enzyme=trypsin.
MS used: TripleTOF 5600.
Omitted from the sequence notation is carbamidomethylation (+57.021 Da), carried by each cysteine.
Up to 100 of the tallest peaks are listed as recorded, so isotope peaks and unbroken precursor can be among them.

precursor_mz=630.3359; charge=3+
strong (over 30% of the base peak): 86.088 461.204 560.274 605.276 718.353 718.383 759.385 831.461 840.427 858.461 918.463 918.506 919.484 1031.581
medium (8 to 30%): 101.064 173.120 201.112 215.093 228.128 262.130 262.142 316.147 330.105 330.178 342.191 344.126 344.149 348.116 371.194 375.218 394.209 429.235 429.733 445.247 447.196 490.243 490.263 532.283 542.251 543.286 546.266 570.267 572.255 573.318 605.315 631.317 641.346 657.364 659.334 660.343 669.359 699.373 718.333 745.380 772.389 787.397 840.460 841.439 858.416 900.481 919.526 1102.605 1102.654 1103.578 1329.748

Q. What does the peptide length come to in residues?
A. 17 amino acid residues.

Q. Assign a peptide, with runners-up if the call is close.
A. VDTMIVQAISLLDDLDK
Match confidence: 99%

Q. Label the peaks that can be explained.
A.
262.142 → y2
316.147 → b3
375.218 → y3
429.235 → internal SLLD
445.247 → internal TMIV
447.196 → b4
461.204 → internal DTMI
490.243 → y4
543.286 → y10-NH3²⁺
560.274 → b5
605.276 → y5
659.334 → b6
718.353 → y6
787.397 → b7
831.461 → y7
840.427 → b8-H2O
900.481 → y8-H2O
918.463 → y8
1031.581 → y9
1102.605 → y10
1329.748 → y12

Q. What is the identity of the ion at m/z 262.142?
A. m/z 262.142, ion y2, the last 2 residues (DK), charge 1+.

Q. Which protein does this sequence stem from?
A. Nucleolar protein 58 (NOP58, Q9Y2X3), residues 158 to 174.